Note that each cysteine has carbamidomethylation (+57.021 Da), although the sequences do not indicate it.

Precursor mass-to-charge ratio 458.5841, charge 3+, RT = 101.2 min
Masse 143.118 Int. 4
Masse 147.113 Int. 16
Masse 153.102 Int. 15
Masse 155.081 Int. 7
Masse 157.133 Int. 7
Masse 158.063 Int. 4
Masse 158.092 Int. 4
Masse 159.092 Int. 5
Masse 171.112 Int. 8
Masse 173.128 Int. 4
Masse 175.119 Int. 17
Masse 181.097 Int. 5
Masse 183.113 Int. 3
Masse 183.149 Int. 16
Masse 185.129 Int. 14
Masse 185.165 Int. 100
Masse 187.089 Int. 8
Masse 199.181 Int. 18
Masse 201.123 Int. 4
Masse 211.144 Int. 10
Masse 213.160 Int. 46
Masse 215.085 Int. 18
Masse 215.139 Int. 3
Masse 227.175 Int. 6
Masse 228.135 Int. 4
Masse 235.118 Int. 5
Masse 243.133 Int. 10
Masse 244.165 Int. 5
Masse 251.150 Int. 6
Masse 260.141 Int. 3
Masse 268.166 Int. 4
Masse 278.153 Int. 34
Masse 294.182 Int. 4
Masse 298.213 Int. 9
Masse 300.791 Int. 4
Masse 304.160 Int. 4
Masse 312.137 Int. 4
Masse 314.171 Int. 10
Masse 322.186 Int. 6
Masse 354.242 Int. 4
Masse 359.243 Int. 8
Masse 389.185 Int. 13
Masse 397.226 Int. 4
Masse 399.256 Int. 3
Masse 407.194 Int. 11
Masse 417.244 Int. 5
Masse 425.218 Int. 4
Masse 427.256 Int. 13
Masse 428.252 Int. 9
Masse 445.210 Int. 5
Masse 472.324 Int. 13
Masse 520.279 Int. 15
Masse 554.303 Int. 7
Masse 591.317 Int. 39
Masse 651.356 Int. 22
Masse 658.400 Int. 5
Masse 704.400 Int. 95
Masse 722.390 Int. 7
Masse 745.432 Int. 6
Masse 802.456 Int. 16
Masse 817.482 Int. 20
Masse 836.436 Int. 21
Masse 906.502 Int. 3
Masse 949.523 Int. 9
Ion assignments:
- b(1), 158.063
- y(1)-NH3, 158.092
- y(1), 175.119
- a(2), 187.089
- b(2), 215.085
- internal GPL, 268.166
- y(2), 304.160
- b(3), 312.137
- a(4), 397.226
- y(3), 417.244
- b(4), 425.218
- y(4), 554.303
- b(11)-H2O 2+, 591.317
- y(5), 651.356
- y(6), 722.390
- y(7), 836.436
- y(8), 949.523
Sequence: (+26.02)-MGPLINAPHLER (85%)
PTMs: an acetaldehyde adduct on the N-terminus | Bond coverage: 11 of 11 | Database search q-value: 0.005 | Order not shown by the fragments: none

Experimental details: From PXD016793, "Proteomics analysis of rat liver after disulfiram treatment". The sample derives from Rattus norvegicus. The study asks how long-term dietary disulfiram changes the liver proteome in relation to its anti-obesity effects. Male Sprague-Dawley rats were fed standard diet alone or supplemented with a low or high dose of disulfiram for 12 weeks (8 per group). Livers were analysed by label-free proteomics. Conditions of this sample: strain: Sprague-Dawley; material: liver; treatment: disulfiram; dose: 100 mg/kg body weight; medium: standard diet; time: 12 weeks. The peptides come from proteins digested with trypsin. Instrument: Q Exactive; fragmentation: HCD.